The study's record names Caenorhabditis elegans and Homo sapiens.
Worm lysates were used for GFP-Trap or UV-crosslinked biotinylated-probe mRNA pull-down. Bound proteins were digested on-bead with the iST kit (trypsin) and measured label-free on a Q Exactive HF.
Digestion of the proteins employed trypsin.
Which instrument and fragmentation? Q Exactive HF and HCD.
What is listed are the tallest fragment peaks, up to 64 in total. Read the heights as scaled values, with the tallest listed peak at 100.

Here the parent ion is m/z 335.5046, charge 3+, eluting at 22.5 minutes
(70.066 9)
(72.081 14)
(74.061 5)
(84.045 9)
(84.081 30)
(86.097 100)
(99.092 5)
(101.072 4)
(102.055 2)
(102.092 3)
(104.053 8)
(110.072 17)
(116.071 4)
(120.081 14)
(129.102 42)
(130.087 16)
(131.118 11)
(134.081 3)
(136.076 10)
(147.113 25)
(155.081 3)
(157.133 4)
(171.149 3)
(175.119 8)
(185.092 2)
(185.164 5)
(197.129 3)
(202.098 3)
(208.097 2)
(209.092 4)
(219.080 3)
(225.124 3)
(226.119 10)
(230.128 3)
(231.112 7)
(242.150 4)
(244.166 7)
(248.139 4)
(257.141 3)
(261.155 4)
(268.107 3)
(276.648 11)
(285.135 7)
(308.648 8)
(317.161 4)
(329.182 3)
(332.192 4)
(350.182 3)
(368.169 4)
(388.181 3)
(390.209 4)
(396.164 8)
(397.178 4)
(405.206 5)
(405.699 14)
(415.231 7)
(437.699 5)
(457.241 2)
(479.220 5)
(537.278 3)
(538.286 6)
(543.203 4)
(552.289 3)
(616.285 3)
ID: LQFHM[+15.9949]ANK (prob. 99%)
Modified residues: oxidation on M5
Calculated monoisotopic mass: 1003.4909 Da
Share of listed intensity explained: 62%
What each peak is: {"147.11": "y1", "74.06": "y1²⁺", "261.16": "y2", "332.19": "y3", "616.29": "y5", "308.65": "y5²⁺", "242.15": "b2", "129.10": "y1-H2O", "130.09": "y1-NH3", "415.23": "y4-CH4SO", "552.29": "y5-CH4SO", "276.65": "y5-CH4SO²⁺", "437.70": "y7-NH3²⁺", "225.12": "b2-NH3", "219.08": "internal M[+15.9949]A", "257.14": "internal FH-CO", "285.14": "internal FH", "84.05": "imm Q-NH3", "84.08": "imm K-NH3", "86.10": "imm L/I", "101.07": "imm Q", "104.05": "imm M", "110.07": "imm H", "120.08": "imm F"}